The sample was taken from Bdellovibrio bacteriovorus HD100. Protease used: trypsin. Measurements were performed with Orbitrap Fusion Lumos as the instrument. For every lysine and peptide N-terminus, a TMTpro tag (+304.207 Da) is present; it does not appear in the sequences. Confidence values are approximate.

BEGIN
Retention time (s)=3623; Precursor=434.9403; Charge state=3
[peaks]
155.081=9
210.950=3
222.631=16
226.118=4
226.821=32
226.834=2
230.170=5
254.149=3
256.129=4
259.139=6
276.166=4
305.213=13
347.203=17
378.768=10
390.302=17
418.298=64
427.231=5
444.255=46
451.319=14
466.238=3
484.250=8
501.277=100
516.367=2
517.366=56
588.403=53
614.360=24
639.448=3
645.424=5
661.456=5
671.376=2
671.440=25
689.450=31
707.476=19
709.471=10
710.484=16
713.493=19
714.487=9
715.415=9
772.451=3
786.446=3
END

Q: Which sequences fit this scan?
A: IVATIGPATR 99%

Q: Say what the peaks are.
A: internal GP = 155.081 | y4^2 = 222.631 | internal GPA = 226.118 | y2-NH3 = 259.139 | y2 = 276.166 | whole tag = 305.213 | y3 = 347.203 | a1 = 390.302 | b1 = 418.298 | y4-NH3 = 427.231 | y4 = 444.255 | y5-NH3 = 484.250 | y5 = 501.277 | b2 = 517.366 | b3 = 588.403 | y6 = 614.360 | a4 = 661.456 | b4-H2O = 671.440 | b4 = 689.450 | y7 = 715.415 | y8 = 786.446

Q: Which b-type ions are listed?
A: b1, b2, b3 and b4.

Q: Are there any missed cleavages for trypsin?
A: Zero.

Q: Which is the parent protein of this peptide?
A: Pyruvate kinase (pykA, Q6MLB5), residues 9 to 18.

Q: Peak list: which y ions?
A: y2, y3, y4, y5, y6, y7 and y8.